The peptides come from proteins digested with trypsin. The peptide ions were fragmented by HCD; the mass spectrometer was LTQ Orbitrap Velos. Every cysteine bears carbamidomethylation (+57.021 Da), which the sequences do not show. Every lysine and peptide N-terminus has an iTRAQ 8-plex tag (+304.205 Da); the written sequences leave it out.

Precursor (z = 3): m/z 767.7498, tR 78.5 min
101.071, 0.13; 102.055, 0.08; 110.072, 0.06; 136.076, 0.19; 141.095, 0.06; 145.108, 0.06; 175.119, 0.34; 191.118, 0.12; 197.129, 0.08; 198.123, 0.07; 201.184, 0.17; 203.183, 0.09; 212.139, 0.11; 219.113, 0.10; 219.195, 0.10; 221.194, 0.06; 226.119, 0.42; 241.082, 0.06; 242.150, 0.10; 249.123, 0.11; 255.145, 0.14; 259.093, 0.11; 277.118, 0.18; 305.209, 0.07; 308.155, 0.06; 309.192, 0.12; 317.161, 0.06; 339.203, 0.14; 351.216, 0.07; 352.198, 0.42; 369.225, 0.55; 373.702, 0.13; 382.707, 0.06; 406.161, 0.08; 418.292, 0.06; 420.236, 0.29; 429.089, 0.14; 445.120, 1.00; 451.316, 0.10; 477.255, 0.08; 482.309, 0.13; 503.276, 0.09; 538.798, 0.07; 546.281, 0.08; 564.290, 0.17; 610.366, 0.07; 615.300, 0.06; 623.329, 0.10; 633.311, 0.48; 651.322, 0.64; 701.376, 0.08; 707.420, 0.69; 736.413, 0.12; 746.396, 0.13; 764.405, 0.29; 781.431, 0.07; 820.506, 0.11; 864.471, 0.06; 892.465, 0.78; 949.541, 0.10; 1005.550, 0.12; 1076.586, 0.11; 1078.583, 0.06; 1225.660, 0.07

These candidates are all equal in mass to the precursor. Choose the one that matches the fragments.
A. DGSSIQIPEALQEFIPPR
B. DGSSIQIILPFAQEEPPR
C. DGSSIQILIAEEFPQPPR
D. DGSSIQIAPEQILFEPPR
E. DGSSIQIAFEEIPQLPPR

Answer: E, DGSSIQIAFEEIPQLPPR.

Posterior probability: 0.99
Interpreted peaks: 101.07 is imm Q, 102.06 is imm E, 175.12 is y1, 191.12 is internal-AF-CO, 198.12 is internal-PQ-CO, 219.11 is internal-AF, 226.12 is internal-PQ, 241.08 is internal-EE-H2O, 242.15 is internal-IQ, 249.12 is internal-FE-CO, 255.15 is y2-NH3, 259.09 is internal-EE, 277.12 is internal-FE, 305.21 is cleaved tag, 339.20 is internal-IPQ, 351.22 is y3-H2O, 352.20 is y3-NH3, 369.23 is y3, 406.16 is internal-FEE, 420.24 is b1, 477.26 is b2, 482.31 is y4, 546.28 is b3-H2O, 564.29 is b3, 610.37 is y5, 623.33 is a4, 633.31 is b4-H2O, 651.32 is b4, 707.42 is y6, 736.41 is a5, 746.40 is b5-H2O, 764.41 is b5, 820.51 is y7, 864.47 is a6, 892.47 is b6, 949.54 is y8, 1005.55 is b7, 1076.59 is b8, 1078.58 is y9, 1225.66 is y10